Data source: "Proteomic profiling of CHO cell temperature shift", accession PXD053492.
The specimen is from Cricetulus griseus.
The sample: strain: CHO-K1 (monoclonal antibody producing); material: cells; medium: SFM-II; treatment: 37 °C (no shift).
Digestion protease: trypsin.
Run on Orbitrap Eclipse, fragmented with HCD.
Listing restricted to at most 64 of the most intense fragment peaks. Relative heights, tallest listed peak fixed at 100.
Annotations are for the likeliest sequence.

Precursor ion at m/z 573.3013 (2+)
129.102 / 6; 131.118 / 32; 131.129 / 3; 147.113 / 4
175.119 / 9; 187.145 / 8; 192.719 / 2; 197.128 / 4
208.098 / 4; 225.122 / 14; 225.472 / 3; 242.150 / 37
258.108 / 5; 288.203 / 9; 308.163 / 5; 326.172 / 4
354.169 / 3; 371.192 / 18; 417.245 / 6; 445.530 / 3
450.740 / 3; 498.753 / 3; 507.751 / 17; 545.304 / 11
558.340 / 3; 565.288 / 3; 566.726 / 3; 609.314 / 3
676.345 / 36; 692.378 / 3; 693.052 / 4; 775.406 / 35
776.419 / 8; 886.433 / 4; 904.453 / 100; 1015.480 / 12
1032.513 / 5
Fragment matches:
y7: 904.453
b2: 242.150
y5: 676.345
y6: 775.406
b3: 371.192
y8-H2O^2: 507.751
b2-NH3: 225.122
y8-NH3: 1015.480
y4: 545.304
y2: 288.203
y1: 175.119
y3: 417.245
y8: 1032.513
internal-QE: 258.108
b3-NH3: 354.169
Ranking:
  LQEVMQELR, probability 99%
Theoretical neutral mass: 1144.5910 Da; From protein: Coronin (Coro1b, G3I3Z5); Location: 448-456; Species: Cricetulus griseus; Neutral mass: 1144.588 Da